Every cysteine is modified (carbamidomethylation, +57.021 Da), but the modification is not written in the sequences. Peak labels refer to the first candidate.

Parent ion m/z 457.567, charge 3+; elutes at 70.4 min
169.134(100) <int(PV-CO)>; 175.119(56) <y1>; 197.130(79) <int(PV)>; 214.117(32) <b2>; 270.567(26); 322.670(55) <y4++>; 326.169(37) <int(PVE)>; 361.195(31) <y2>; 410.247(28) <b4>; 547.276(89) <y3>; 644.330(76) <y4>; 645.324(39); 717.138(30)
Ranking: {"VNPVESTPWWR": "99%"}
Mods: none
Elemental formula: C64H91N17O17
Calculated mass: 1369.6779 Da
Matched intensity: 86%
Bond coverage: 6 of 10
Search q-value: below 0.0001
Protein match: Pyruvate oxidase (spxB, Q54970)
Residues: 331-341
Taxon: Streptococcus pneumoniae
Stretches of unproven order: V1-N2, P3-V4, E5-T7

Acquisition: The study covers Streptococcus pneumoniae TIGR4 and Streptococcus pneumoniae D39. Filtered lysates separated on Superdex 75 SEC; fractions 4-5 concentrated (10 kDa cutoff), run on 12% SDS-PAGE, Coomassie-stained bands excised and trypsin-digested; LC-MS/MS on Q Exactive HF. Conditions of this sample: strain: TIGR4; genotype: wild type; material: cell lysate; extract: size-exclusion fractions 4-5, >10 kDa, SDS-PAGE band. Cleaved with trypsin. Mass spectrometer: Q Exactive HF.